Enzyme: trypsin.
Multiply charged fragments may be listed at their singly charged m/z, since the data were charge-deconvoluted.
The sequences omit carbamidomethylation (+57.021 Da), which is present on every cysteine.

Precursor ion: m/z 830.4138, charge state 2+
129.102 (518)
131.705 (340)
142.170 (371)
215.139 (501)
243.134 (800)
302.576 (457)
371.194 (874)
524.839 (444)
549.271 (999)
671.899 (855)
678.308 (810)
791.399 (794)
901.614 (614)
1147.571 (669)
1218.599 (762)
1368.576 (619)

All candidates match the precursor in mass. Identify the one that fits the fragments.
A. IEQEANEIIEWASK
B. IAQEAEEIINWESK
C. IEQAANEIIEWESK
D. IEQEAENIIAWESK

C

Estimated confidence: high
Peak labels: y4 = 549.271; y5 = 678.308; y6 = 791.399; y9 = 1147.571; y10 = 1218.599; b2 = 243.134; b3 = 371.194; y1-H2O = 129.102; a2 = 215.139